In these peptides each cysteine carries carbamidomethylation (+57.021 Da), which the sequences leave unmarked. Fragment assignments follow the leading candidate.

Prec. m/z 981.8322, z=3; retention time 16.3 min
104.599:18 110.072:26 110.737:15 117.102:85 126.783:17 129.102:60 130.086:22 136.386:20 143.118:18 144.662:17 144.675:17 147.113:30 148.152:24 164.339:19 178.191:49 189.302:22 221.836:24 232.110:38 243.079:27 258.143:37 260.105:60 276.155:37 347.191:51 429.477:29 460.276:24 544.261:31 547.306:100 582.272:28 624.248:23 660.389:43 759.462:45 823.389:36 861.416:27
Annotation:
y1 +K	147.113
y2 +E	276.155
y3 +A	347.191
y4 +L	460.276
y5 +S	547.306
y6 +I	660.389
y7 +V	759.462
b2 +VC	260.105
y1-18	129.102
y1-17	130.086
y2-18	258.143
a2	232.110
immonium H	110.072
Match: VCTELDNHLGINDKDLAEFVISLAEK
Match confidence: 0.90
Formula: C128H207N33O44S | Theoretical neutral mass: 2942.4695 Da | Backbone bonds with an ion: 8 of 25 | Neutral mass: 2942.475 Da

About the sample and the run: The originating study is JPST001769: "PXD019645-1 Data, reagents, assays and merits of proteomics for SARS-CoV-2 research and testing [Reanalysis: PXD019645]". enzyme=trypsin. Note that the instrument was Orbitrap Fusion Lumos.